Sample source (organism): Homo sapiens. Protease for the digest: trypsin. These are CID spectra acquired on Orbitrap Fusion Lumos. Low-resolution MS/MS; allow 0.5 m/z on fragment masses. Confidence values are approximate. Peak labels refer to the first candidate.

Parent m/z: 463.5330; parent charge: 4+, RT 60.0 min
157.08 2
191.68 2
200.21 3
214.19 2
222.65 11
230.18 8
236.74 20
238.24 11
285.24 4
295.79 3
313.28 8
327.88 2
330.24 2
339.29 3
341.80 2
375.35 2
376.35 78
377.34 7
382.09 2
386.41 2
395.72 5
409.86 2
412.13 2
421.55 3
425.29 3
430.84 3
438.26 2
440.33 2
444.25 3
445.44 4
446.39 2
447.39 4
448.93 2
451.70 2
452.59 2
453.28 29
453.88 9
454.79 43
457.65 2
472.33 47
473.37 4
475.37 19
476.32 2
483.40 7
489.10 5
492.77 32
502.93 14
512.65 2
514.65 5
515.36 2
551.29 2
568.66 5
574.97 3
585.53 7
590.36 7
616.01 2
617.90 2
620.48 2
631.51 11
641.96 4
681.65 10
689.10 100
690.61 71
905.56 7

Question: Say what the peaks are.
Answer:
689.10: b10++
376.35: y1
690.61: y10++
472.33: b2
492.77: b11+++
236.74: b2++
475.37: y2
238.24: y2++
631.51: b9++
681.65: y10-H2O++
377.34: y1 M+1
590.36: y3
585.53: y8++
473.37: b2 M+1
641.96: y9++
444.25: a2
574.97: b8++
476.32: y2 M+1

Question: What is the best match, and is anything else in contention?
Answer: NK[TMT6plex]PILHTDLDVK[TMT6plex]
Match confidence: high

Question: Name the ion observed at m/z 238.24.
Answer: The signal at m/z 238.24 is annotated y2++: the last 2 residues (VK), charge 2+.

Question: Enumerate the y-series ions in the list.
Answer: y1, y2, y3, y8, y9 and y10.

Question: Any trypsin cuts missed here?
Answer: No, none.

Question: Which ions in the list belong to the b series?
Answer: b2, b8, b9, b10 and b11.